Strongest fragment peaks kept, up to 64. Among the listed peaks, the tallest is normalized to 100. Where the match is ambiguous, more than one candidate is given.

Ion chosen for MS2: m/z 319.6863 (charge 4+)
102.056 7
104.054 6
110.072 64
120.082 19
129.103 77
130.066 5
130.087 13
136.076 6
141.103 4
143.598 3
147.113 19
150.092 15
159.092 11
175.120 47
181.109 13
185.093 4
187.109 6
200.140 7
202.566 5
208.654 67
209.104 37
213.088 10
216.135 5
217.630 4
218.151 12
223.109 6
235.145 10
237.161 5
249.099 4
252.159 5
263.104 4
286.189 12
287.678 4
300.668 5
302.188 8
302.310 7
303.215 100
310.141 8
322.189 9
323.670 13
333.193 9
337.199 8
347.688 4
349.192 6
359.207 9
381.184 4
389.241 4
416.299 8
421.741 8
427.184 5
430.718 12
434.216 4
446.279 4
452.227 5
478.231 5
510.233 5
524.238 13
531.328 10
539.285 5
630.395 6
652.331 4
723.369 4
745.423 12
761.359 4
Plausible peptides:
  HAKPPDVDLKR: 0.99
Elemental formula: C56H94N18O16 | Monoisotopic mass: 1274.7095 Da | Error: +5.1 ppm | Matched intensity: 57% | Cleavages seen: 9 of 10 | Measured neutral mass: 1274.716 Da | Stretches of unproven order: H1-A2
Marked peaks:
m/z 303.215: y2
m/z 208.654: y3^2
m/z 110.072: imm(H)
m/z 175.120: y1
m/z 209.104: b2
m/z 524.238: PPDVD internal
m/z 323.670: b6^2
m/z 181.109: a2
m/z 745.423: y6
m/z 430.718: b8^2
m/z 286.189: y2-17
m/z 531.328: y4
m/z 213.088: PD internal
m/z 416.299: y3
m/z 337.199: b3
m/z 421.741: y7^2
m/z 310.141: PPD internal
m/z 200.140: y3-17^2
m/z 630.395: y5
m/z 427.184: PDVD internal
m/z 185.093: PD-28 internal
m/z 217.630: b4^2
m/z 143.598: y2-17^2

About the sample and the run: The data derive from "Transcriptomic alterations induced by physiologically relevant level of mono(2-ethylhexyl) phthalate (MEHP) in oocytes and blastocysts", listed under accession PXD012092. This sample is of Bos taurus origin. Sample details: material: in vitro matured oocytes (pool of 200). The proteins underwent trypsin digestion. Which instrument? Q Exactive.